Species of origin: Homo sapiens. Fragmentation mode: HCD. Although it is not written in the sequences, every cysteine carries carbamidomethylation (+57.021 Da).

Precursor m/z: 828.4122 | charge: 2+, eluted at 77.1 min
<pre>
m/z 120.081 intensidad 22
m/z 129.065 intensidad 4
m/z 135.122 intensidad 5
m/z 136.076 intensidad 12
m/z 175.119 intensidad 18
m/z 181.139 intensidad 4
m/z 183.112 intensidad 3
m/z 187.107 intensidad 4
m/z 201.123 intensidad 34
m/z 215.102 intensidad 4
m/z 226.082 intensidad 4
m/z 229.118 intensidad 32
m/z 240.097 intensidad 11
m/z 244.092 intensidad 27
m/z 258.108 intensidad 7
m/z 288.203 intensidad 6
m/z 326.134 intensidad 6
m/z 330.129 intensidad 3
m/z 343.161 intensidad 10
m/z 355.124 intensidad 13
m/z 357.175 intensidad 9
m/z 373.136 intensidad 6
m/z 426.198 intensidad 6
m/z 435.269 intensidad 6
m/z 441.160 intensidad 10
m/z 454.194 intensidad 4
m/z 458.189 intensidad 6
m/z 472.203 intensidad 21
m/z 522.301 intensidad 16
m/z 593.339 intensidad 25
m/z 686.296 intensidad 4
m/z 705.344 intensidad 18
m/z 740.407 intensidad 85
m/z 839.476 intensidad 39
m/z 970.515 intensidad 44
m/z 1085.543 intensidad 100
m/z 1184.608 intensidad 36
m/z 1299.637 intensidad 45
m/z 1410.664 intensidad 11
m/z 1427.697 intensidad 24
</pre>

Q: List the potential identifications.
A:
- VEQDVDMVFASFIR - near certain, 99%

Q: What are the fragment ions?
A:
175.119	y1
288.203	y2
435.269	y3
522.301	y4
593.339	y5
740.407	y6
839.476	y7
970.515	y8
1085.543	y9
1184.608	y10
1299.637	y11
1427.697	y12
229.118	b2
357.175	b3
472.203	b4
686.296	b6
1410.664	y12-NH3
705.344	y12-H2O^2
454.194	b4-H2O
201.123	a2
187.107	DV-CO internal
215.102	DV internal
240.097	EQ-H2O internal
244.092	QD internal
258.108	EQ internal
330.129	DVD internal
343.161	QDV internal
355.124	EQD-H2O internal
373.136	EQD internal
458.189	QDVD internal
120.081	imm. F

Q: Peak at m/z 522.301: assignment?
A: Ion: y4. m/z: 522.301. Corresponds to the last 4 residues (SFIR), charge 1+.

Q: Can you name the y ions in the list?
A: y1, y2, y3, y4, y5, y6, y7, y8, y9, y10, y11 and y12.

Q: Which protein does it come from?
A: Pyruvate kinase PKM (PKM, P14618), residues 233 to 246.